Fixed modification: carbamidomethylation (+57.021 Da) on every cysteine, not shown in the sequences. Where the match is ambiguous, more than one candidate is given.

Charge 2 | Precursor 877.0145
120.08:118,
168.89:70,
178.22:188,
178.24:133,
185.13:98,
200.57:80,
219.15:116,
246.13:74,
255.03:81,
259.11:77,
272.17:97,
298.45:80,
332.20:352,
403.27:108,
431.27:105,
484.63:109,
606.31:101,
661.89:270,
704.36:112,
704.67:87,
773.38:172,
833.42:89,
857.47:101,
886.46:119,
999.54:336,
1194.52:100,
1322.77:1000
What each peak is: 120.08 -> imm F, 185.13 -> b(2), 272.17 -> y(2), 332.20 -> b(3), 403.27 -> a(4), 431.27 -> b(4), 661.89 -> y(11)²⁺, 773.38 -> y(6), 886.46 -> y(7), 999.54 -> y(8), 1322.77 -> y(11)
Proposed peptides:
1) LAFVPLLLLCNVQPR 99%
Modifications: only the fixed ones
Calculated monoisotopic mass: 1752.0120 Da
Precursor mass error: +1.4 ppm
Share of listed intensity explained: 63%
Bond coverage: 7 of 14
Neutral mass: 1752.014 Da

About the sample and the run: The protease used was trypsin. Acquired on Orbitrap Fusion Lumos with HCD.